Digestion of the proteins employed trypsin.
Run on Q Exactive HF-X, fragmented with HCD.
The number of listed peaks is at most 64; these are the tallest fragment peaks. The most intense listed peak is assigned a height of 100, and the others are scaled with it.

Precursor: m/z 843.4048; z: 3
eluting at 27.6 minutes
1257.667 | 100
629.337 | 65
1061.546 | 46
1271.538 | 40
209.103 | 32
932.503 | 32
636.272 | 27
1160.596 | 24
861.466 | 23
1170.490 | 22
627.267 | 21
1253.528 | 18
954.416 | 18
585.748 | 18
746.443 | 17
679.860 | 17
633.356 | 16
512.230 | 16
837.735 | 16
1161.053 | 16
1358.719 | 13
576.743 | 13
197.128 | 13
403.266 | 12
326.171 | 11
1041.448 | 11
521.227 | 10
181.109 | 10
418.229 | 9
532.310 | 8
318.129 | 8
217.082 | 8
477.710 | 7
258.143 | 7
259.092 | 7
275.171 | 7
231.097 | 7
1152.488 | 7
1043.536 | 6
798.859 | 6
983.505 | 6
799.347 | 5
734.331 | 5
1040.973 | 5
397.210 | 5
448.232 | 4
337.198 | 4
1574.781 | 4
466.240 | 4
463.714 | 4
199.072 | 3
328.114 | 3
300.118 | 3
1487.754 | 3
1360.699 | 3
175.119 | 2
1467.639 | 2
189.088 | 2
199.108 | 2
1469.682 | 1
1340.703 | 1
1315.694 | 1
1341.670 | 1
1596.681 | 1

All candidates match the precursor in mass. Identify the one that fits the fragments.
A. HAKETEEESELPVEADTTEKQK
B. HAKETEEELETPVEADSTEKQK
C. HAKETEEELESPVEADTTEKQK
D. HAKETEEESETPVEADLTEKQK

D, peptide HAKETEEESETPVEADLTEKQK.

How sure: very strong
Peak annotations: y11 at 1257.667 | y11²⁺ at 629.337 | y9 at 1061.546 | b11 at 1271.538 | b2 at 209.103 | y8 at 932.503 | b11²⁺ at 636.272 | y7 at 861.466 | b10 at 1170.490 | b11-H2O²⁺ at 627.267 | b11-H2O at 1253.528 | b8 at 954.416 | b10²⁺ at 585.748 | y6 at 746.443 | y12²⁺ at 679.860 | y5 at 633.356 | PVEAD internal at 512.230 | p-NH3³⁺ at 837.735 | y12 at 1358.719 | b10-H2O²⁺ at 576.743 | PV internal at 197.128 | y3 at 403.266 | PVE internal at 326.171 | b9 at 1041.448 | b9²⁺ at 521.227 | a2 at 181.109 | y4 at 532.310 | SET internal at 318.129 | ES internal at 217.082 | b8²⁺ at 477.710 | y2-NH3 at 258.143 | EE internal at 259.092 | y2 at 275.171 | ET internal at 231.097 | b10-H2O at 1152.488 | y9-H2O at 1043.536 | b14²⁺ at 798.859 | b13²⁺ at 734.331 | PVEA internal at 397.210 | b4-H2O at 448.232 | b3 at 337.198 | y14 at 1574.781 | b4 at 466.240 | ES-H2O internal at 199.072 | SET-H2O internal at 300.118 | y13 at 1487.754 | ES-CO internal at 189.088 | TP internal at 199.108 | y12-H2O at 1340.703